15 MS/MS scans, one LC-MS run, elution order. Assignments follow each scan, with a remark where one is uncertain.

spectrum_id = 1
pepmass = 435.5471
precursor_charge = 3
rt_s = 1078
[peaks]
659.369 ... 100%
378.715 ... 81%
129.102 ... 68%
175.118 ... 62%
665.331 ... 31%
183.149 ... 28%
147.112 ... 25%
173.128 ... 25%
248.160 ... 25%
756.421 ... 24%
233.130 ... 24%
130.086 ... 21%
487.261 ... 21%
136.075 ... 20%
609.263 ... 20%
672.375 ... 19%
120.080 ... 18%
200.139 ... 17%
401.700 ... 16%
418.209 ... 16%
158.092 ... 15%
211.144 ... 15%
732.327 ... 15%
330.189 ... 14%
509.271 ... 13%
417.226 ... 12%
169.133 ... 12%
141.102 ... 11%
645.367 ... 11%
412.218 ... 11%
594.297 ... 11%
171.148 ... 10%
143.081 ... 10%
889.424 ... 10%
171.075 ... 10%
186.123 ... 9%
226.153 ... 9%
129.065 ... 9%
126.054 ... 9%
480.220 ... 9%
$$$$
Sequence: NTSLSHAQQYR
Confidence: 0.99
Mods: none
Molecular formula: C54H85N19O19
Theoretical neutral mass: 1303.6269 Da
Protein's organism: Mus musculus
Residues whose order the peaks leave open: N1-L4, Q8-Y10
Labelled peaks:
- y1, 175.118
- y5, 665.331
- imm(Y), 136.075
- y6++, 401.700
- y1-NH3, 158.092
- y4, 594.297
- y7, 889.424

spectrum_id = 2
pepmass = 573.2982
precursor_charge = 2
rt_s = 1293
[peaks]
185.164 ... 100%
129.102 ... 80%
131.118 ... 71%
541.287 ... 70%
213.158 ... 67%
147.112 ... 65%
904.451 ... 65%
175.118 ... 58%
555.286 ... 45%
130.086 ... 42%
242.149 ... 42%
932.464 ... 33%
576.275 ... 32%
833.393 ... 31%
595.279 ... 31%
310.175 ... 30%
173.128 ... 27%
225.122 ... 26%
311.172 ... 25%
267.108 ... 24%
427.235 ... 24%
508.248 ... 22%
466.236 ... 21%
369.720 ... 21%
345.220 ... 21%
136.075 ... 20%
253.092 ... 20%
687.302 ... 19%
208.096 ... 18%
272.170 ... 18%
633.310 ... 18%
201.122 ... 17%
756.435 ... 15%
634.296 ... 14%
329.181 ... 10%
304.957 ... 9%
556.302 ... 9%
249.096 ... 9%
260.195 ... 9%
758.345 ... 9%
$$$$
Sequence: LQSLQHEYK
Confidence: 0.99
Mods: none
Molecular formula: C51H80N14O16
Theoretical neutral mass: 1144.5877 Da
Protein's organism: Mus musculus
Residues whose order the peaks leave open: L1-Q2, L4-Q5, H6-E7
Labelled peaks:
- y1-H2O, 129.102
- y1, 147.112
- y7, 904.451
- y1-NH3, 130.086
- b2, 242.149
- y4, 576.275
- y2, 310.175
- b2-NH3, 225.122
- b3-H2O, 311.172
- y8-NH3++, 508.248
- internal SLQH, 466.236
- imm(Y), 136.075
- y5-NH3, 687.302
- b3, 329.181

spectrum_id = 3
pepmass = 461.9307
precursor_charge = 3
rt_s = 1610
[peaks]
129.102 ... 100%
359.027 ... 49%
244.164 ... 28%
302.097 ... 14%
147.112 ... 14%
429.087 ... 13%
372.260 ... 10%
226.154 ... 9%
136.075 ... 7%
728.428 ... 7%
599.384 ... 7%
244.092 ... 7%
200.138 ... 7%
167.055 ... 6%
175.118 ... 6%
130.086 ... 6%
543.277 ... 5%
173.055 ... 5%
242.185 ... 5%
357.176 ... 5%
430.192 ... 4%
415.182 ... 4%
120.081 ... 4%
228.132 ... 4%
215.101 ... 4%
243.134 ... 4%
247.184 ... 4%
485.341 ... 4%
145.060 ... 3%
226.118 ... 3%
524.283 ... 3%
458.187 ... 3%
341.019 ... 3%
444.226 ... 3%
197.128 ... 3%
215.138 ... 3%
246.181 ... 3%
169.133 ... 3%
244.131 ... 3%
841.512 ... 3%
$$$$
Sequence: KDIGETTPPVAKK
Confidence: 0.75
Competing matches: LKEDVEKNLAPK 0.10
Labelled peaks (top candidate):
- y1-H2O, 129.102
- y1, 147.112
- y1-NH3, 130.086
- b5, 543.277
- b2-H2O, 226.118
- b2, 244.131
- y8, 841.512

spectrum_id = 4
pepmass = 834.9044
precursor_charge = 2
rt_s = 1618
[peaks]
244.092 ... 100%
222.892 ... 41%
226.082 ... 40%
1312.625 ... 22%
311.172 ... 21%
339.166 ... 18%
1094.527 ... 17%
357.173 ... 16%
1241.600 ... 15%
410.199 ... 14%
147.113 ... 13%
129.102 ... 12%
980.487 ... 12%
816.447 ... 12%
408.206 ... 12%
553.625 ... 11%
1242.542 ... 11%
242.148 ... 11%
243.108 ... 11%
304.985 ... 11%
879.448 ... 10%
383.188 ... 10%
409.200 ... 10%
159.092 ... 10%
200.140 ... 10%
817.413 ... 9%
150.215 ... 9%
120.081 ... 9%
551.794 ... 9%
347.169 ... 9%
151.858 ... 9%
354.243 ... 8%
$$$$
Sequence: ENIAFNTGGGHHSSLK
Confidence: 0.90
Mods: none
Molecular formula: C71H109N23O24
Theoretical neutral mass: 1667.8016 Da
Protein's organism: Mus musculus
Residues whose order the peaks leave open: E1-N2, G8-L15
Labelled peaks:
- b2, 244.092
- b2-H2O, 226.082
- y13, 1312.625
- b3-H2O, 339.166
- y11, 1094.527
- b3, 357.173
- y12, 1241.600
- b4-H2O, 410.199
- y1, 147.113
- y1-H2O, 129.102
- y10, 980.487
- y9, 879.448
- imm(F), 120.081

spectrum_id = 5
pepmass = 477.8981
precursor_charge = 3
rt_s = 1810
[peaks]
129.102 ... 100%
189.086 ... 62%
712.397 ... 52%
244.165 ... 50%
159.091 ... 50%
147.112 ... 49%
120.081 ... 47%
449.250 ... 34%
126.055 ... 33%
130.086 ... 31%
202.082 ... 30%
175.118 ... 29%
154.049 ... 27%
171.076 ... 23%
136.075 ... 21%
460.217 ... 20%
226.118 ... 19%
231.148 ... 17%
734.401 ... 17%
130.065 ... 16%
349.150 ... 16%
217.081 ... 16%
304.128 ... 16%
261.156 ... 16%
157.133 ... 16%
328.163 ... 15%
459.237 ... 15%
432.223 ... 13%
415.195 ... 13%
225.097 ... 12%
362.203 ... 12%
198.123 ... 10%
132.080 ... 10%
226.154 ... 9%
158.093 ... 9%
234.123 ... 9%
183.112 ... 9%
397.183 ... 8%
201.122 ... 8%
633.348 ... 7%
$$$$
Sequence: SEWASHTASLTNK
Confidence: 0.99
Mods: none
Molecular formula: C61H94N18O22
Theoretical neutral mass: 1430.6790 Da
Protein's organism: Mus musculus
Residues whose order the peaks leave open: S1-E2, W3-H6, A8-L10
Labelled peaks:
- y1-H2O, 129.102
- a2, 189.086
- imm(W), 159.091
- y1, 147.112
- y1-NH3, 130.086
- y7, 734.401
- b2, 217.081
- y2, 261.156
- y3, 362.203
- internal ASHT, 397.183
- y6, 633.348

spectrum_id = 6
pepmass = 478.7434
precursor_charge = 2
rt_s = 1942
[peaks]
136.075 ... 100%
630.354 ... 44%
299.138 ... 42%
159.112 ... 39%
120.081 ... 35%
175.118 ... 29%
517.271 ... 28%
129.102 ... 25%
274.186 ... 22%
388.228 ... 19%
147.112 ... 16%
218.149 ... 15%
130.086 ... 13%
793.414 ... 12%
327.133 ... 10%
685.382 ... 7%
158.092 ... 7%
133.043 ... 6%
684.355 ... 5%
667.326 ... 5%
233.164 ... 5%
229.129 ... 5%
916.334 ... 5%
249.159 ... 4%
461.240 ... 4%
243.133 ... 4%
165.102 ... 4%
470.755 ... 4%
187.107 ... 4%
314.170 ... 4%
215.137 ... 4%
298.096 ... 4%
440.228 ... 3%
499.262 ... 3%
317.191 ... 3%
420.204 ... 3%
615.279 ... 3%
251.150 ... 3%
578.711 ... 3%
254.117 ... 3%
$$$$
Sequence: YYIEAAAR
Confidence: 0.99
Mods: none
Molecular formula: C44H65N11O13
Theoretical neutral mass: 955.4763 Da
Residues whose order the peaks leave open: none
Labelled peaks:
- imm(Y), 136.075
- y6, 630.354
- a2, 299.138
- y1, 175.118
- y5, 517.271
- y4, 388.228
- y7, 793.414
- b2, 327.133
- y1-NH3, 158.092
- y2-NH3, 229.129
- internal IE, 243.133
- internal IEA, 314.170
- internal IE-CO, 215.137
- y5-H2O, 499.262
- y3, 317.191

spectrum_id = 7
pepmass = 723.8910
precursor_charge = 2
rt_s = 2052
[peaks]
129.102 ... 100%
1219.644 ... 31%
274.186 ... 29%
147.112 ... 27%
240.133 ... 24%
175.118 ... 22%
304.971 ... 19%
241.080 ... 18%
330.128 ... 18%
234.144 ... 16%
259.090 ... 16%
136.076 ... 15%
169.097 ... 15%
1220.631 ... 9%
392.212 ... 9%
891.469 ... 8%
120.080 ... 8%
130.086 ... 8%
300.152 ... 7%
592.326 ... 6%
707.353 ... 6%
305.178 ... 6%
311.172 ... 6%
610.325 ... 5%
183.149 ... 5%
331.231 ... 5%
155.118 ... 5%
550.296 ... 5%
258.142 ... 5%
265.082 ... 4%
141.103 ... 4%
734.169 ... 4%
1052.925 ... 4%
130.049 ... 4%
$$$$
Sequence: KVAQEAIDSLSASK
Confidence: 0.99
Mods: none
Molecular formula: C61H107N17O23
Theoretical neutral mass: 1445.7726 Da
Protein's organism: Mus musculus
Residues whose order the peaks leave open: K1-E5, A6-I7, S9-L10
Labelled peaks:
- y1-H2O, 129.102
- y1, 147.112
- y2, 234.144
- y4, 392.212
- y9, 891.469
- y1-NH3, 130.086
- y6, 592.326
- y7, 707.353
- y3, 305.178

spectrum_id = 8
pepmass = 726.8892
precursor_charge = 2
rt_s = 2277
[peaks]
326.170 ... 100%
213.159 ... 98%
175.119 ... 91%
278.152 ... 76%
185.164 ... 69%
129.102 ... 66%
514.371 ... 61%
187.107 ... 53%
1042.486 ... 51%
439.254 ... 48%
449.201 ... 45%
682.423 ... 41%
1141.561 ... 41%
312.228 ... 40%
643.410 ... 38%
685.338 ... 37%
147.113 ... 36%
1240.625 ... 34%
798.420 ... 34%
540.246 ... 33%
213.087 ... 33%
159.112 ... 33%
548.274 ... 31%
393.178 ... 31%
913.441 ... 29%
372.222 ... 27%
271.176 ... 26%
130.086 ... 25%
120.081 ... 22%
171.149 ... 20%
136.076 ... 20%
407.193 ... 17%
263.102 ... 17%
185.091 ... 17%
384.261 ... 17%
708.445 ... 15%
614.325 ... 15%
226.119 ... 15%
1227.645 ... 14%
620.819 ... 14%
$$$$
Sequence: LVVVEDLHSGTQR
Confidence: 0.99
Mods: none
Molecular formula: C62H105N19O21
Theoretical neutral mass: 1451.7732 Da
Protein's organism: Mus musculus
Residues whose order the peaks leave open: L1-V2, S9-Q12
Labelled peaks:
- b2, 213.159
- y1, 175.119
- a2, 185.164
- y9, 1042.486
- y10, 1141.561
- b3, 312.228
- y6, 685.338
- y11, 1240.625
- y7, 798.420
- y5, 548.274
- y8, 913.441
- y11++, 620.819

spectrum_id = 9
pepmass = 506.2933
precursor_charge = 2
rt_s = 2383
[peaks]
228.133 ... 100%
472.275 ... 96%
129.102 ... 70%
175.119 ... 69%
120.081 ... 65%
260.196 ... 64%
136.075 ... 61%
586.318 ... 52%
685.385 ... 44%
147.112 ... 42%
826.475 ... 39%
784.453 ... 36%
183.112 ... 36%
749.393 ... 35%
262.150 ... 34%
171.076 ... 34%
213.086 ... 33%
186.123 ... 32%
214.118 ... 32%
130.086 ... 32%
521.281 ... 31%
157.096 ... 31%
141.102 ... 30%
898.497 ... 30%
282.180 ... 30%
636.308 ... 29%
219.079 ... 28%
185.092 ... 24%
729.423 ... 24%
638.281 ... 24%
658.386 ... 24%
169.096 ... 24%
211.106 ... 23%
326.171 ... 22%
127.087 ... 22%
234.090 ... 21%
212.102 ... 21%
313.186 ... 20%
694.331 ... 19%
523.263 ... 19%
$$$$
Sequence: INVVNPDLK
Confidence: 0.99
Mods: none
Molecular formula: C45H78N12O14
Theoretical neutral mass: 1010.5760 Da
Protein's organism: Mus musculus
Residues whose order the peaks leave open: P6-D7
Labelled peaks:
- b2, 228.133
- y4, 472.275
- y1-H2O, 129.102
- y2, 260.196
- y5, 586.318
- y6, 685.385
- y1, 147.112
- y7, 784.453
- y1-NH3, 130.086
- y8, 898.497
- b2-NH3, 211.106
- internal PDL, 326.171
- internal NVV, 313.186

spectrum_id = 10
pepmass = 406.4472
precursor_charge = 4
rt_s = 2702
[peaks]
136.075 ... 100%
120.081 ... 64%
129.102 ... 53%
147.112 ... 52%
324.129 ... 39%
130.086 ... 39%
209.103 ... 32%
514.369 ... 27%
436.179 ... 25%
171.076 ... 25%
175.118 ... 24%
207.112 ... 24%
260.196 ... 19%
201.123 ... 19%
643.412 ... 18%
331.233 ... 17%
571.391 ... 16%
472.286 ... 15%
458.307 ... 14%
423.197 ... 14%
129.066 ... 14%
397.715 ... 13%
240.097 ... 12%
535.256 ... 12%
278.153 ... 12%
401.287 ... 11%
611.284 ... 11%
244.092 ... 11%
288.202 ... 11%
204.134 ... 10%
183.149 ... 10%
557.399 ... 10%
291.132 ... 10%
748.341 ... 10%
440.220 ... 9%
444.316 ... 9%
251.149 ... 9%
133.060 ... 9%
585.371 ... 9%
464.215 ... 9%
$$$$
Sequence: AHDVQNPLHFGEMK
Confidence: 0.99
Mods: none
Molecular formula: C71H107N21O21S
Theoretical neutral mass: 1621.7671 Da
Protein's organism: Mus musculus
Residues whose order the peaks leave open: A1-H2, Q5-L8, G11-E12
Labelled peaks:
- imm(F), 120.081
- y1-H2O, 129.102
- y1, 147.112
- b3, 324.129
- y1-NH3, 130.086
- b2, 209.103
- b4, 423.197
- y2, 278.153
- y5, 611.284
- y6, 748.341
- y4, 464.215

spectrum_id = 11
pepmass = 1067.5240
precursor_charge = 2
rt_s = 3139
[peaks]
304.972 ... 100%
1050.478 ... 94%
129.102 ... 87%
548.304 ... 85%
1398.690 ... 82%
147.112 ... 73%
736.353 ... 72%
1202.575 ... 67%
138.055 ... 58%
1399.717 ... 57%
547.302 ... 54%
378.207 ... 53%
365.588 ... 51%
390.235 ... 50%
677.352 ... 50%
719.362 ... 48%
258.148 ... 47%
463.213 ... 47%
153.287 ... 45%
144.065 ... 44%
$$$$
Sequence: KEETFTPVPSPHYMEITK
Confidence: 0.60
Labelled peaks:
- y1-H2O, 129.102
- y12, 1398.690
- y1, 147.112
- b6, 736.353
- y10, 1202.575
- b2, 258.148

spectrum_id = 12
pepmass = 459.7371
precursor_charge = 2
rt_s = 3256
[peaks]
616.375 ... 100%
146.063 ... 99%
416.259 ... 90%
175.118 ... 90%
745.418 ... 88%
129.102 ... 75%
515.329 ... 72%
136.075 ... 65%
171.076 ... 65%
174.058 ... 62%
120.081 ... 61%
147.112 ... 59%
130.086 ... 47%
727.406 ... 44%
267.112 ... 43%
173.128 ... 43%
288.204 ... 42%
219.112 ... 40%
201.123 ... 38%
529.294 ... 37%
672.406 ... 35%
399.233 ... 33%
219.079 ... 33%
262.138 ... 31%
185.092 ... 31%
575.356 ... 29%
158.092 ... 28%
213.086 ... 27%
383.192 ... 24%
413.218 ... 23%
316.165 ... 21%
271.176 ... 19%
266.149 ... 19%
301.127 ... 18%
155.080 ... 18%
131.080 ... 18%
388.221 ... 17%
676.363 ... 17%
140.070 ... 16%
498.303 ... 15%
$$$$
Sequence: [Acetyl]-METVQLR
Confidence: 0.99
Mods: acetylation on the N-terminus
Molecular formula: C38H67N11O13S
Theoretical neutral mass: 917.4641 Da
Protein's organism: Mus musculus
Residues whose order the peaks leave open: none
Labelled peaks:
- y5, 616.375
- a1, 146.063
- y3, 416.259
- y1, 175.118
- y6, 745.418
- y4, 515.329
- b1, 174.058
- y6-H2O, 727.406
- internal TV-CO, 173.128
- y2, 288.204
- internal TV, 201.123
- y3-NH3, 399.233
- y1-NH3, 158.092
- y2-NH3, 271.176
- y4-NH3, 498.303

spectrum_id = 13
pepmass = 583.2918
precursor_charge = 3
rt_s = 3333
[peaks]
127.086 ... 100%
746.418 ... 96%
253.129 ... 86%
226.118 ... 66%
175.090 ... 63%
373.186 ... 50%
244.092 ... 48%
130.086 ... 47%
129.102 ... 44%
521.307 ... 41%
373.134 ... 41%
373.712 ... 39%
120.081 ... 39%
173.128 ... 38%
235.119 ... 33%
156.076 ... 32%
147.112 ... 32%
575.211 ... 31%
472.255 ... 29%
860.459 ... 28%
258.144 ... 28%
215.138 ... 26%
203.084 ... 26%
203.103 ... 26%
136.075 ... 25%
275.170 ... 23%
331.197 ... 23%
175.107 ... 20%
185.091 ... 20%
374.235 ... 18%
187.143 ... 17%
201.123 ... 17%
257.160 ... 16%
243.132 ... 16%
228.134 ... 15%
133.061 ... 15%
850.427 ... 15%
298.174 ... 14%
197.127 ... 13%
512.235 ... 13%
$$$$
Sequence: AMDQEITVNPQFVQK
Confidence: 0.99
Mods: none
Molecular formula: C76H122N20O25S
Theoretical neutral mass: 1746.8611 Da
Protein's organism: Mus musculus
Residues whose order the peaks leave open: A1-M2, D3-E5, I6-V8, P10-Q11
Labelled peaks:
- y6, 746.418
- a2, 175.090
- internal PQF, 373.186
- y1-NH3, 130.086
- y1-H2O, 129.102
- y4, 521.307
- internal DQE, 373.134
- y6++, 373.712
- imm(F), 120.081
- y1, 147.112
- b5, 575.211
- internal PQFV, 472.255
- y7, 860.459
- y2-NH3, 258.144
- b2, 203.084
- y2, 275.170
- y3, 374.235
- y2-H2O, 257.160

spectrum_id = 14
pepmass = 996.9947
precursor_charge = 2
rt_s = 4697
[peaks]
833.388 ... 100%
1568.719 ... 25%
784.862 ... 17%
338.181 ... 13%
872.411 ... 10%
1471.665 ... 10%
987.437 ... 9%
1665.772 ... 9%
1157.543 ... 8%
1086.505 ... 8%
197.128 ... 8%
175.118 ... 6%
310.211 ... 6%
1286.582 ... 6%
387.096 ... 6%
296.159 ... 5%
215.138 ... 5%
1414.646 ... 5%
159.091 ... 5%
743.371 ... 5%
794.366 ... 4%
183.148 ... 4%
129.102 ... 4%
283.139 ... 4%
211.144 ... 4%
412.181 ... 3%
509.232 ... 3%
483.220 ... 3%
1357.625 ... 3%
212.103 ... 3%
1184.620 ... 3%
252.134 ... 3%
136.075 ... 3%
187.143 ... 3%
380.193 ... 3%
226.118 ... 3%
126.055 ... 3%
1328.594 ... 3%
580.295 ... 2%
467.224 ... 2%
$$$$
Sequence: LTLPPGGAEAVDEYLEYR
Confidence: 0.99
Mods: none
Molecular formula: C90H137N21O30
Theoretical neutral mass: 1991.9840 Da
Protein's organism: Mus musculus
Residues whose order the peaks leave open: L1-T2, Y14-L15
Labelled peaks:
- y15++, 833.388
- y14, 1568.719
- y14++, 784.862
- y2, 338.181
- y6, 872.411
- y13, 1471.665
- y7, 987.437
- y15, 1665.772
- y9, 1157.543
- y8, 1086.505
- b2-H2O, 197.128
- y1, 175.118
- b3-H2O, 310.211
- y10, 1286.582
- b2, 215.138
- y12, 1414.646
- y5, 743.371
- internal LP-CO, 183.148
- internal PGGA, 283.139
- internal LP, 211.144
- internal PGGAE, 412.181
- internal PPGGAE, 509.232
- internal PGGAEA, 483.220
- y11, 1357.625
- internal PGG, 212.103
- internal PPG, 252.134
- imm(Y), 136.075
- a2, 187.143
- internal PPGGA, 380.193
- y3, 467.224

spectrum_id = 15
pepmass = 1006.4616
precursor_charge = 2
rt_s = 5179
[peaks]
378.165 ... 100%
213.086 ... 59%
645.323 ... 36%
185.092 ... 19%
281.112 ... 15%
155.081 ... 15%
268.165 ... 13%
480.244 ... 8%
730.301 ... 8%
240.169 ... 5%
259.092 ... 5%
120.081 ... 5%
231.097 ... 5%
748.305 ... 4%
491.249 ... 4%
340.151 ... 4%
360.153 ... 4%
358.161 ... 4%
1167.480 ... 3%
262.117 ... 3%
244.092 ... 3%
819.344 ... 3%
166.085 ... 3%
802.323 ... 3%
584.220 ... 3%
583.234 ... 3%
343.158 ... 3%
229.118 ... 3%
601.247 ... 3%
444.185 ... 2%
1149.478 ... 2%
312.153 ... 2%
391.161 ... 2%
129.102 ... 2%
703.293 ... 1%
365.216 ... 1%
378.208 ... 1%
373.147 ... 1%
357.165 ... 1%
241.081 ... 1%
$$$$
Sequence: EEVENFASNFSLPGLPDF
Confidence: 0.99
Mods: none
Molecular formula: C92H130N20O31
Theoretical neutral mass: 2010.9211 Da
Protein's organism: Mus musculus
Residues whose order the peaks leave open: E4-N5, S8-F10, S11-L12, P13-G14
Labelled peaks:
- y3, 378.165
- internal PD, 213.086
- y6, 645.323
- internal PD-CO, 185.092
- y2, 281.112
- internal PG, 155.081
- internal LPG, 268.165
- internal PGLPD, 480.244
- b6-H2O, 730.301
- b2, 259.092
- imm(F), 120.081
- a2, 231.097
- b6, 748.305
- y4, 491.249
- b3-H2O, 340.151
- y3-H2O, 360.153
- b3, 358.161
- b10, 1167.480
- internal NF, 262.117
- internal EN, 244.092
- b7, 819.344
- y1, 166.085
- b7-NH3, 802.323
- b5-NH3, 584.220
- b5-H2O, 583.234
- internal VEN, 343.158
- internal EV, 229.118
- b5, 601.247
- b10-H2O, 1149.478
- internal ENF, 391.161
- internal PGLP, 365.216
- internal ENF-H2O, 373.147
- b2-H2O, 241.081

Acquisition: The sample was taken from Mus musculus. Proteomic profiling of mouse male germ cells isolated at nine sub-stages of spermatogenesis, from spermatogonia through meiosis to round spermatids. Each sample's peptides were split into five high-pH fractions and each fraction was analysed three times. Sample conditions: material: male germ cells; fraction: fraction 2. Protein digestion was performed with trypsin. Spectra were recorded on Q Exactive HF using HCD fragmentation.